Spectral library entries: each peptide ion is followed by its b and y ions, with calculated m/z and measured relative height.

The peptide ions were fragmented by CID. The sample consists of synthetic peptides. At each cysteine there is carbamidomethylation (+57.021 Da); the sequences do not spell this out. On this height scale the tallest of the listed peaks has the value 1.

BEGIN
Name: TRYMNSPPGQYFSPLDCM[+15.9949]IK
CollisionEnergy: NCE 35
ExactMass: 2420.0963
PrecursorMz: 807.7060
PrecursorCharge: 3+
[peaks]
258.156 0.049 "b(2)";
276.634 0.024 "b(4)++";
398.191 0.024 "y(6)++";
446.717 0.293 "y(7)++";
474.224 0.049 "b(8)++";
490.233 0.219 "y(8)++";
552.260 0.049 "b(4)";
563.767 0.122 "y(9)++";
566.764 0.122 "b(10)++";
567.263 0.219 "y(4)";
645.299 0.146 "y(10)++";
648.296 0.439 "b(11)++";
666.303 0.122 "b(5)";
682.290 0.122 "y(5)";
721.830 0.854 "b(12)++";
737.839 0.049 "y(12)++";
753.335 0.512 "b(6)";
765.346 1.000 "b(13)++";
786.365 0.219 "y(13)++";
795.374 0.268 "y(6)";
834.892 0.244 "y(14)++";
870.414 0.049 "b(15)++";
878.408 0.146 "y(15)++";
892.427 0.976 "y(7)";
927.928 0.049 "b(16)++";
935.429 0.024 "y(16)++";
947.440 0.073 "b(8)";
979.459 0.805 "y(8)";
1000.949 0.049 "y(17)++";
1004.462 0.049 "b(9)";
1007.943 0.049 "b(17)++";
1081.461 0.024 "b(18)++";
1082.481 0.122 "y(18)++";
1126.527 0.342 "y(9)";
1132.520 0.122 "b(10)";
1138.003 0.049 "b(19)++";
1289.590 0.146 "y(10)";
1295.584 0.122 "b(11)";
1417.649 0.024 "y(11)";
1442.652 0.073 "b(12)";
1529.684 0.073 "b(13)"
END

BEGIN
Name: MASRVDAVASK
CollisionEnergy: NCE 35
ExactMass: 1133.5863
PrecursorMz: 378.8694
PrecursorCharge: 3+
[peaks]
203.085 0.080 "b(2)";
305.182 0.040 "y(3)";
330.660 0.030 "b(6)++";
366.179 0.020 "b(7)++";
404.250 0.020 "y(4)";
466.762 0.840 "y(9)++";
475.287 0.030 "y(5)";
502.280 1.000 "y(10)++"
END

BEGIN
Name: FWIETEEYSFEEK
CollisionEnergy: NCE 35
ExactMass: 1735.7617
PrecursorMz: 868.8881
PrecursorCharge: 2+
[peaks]
276.155 0.060 "y(2)";
334.155 0.730 "b(2)";
401.685 0.020 "y(6)++";
405.198 0.120 "y(3)";
447.239 0.240 "b(3)";
530.727 0.020 "y(8)++";
552.266 0.300 "y(4)";
576.282 0.270 "b(4)";
639.298 0.610 "y(5)";
645.772 0.010 "y(10)++";
677.329 0.160 "b(5)";
702.314 0.120 "y(11)++";
795.354 0.120 "y(12)++";
802.362 0.480 "y(6)";
806.372 0.220 "b(6)";
931.404 0.500 "y(7)";
935.415 0.180 "b(7)";
1060.447 0.510 "y(8)";
1098.478 0.280 "b(8)";
1161.495 0.860 "y(9)";
1185.510 0.150 "b(9)";
1290.537 0.940 "y(10)";
1332.578 0.090 "b(10)";
1403.621 1.000 "y(11)";
1461.621 0.100 "b(11)";
1589.701 0.010 "y(12)";
1590.663 0.090 "b(12)"
END

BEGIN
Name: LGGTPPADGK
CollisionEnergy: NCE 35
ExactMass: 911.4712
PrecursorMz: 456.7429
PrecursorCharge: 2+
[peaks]
147.113 0.010 "y(1)";
171.113 0.050 "b(2)";
204.134 0.070 "y(2)";
228.134 0.030 "b(3)";
244.129 0.330 "y(5)++";
292.656 0.030 "y(6)++";
319.161 0.020 "y(3)";
329.182 0.300 "b(4)";
343.179 0.100 "y(7)++";
371.690 0.030 "y(8)++";
390.198 0.020 "y(4)";
400.201 0.010 "y(9)++";
426.235 0.030 "b(5)";
487.251 0.020 "y(5)";
584.304 1.000 "y(6)";
594.325 0.010 "b(7)";
685.352 0.030 "y(7)";
709.352 0.070 "b(8)";
742.373 0.130 "y(8)";
799.394 0.080 "y(9)"
END

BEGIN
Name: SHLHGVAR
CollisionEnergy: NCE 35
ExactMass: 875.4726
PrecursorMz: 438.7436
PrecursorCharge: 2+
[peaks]
175.119 0.050 "y(1)";
225.098 0.630 "b(2)";
246.156 0.060 "y(2)";
270.156 0.020 "y(5)++";
316.169 0.020 "b(6)++";
326.698 0.060 "y(6)++";
338.182 0.570 "b(3)";
345.224 0.030 "y(3)";
351.688 0.020 "b(7)++";
395.228 0.190 "y(7)++";
402.246 0.370 "y(4)";
475.241 0.140 "b(4)";
532.263 0.020 "b(5)";
539.305 1.000 "y(5)";
631.331 0.030 "b(6)";
652.389 0.940 "y(6)";
702.368 0.050 "b(7)"
END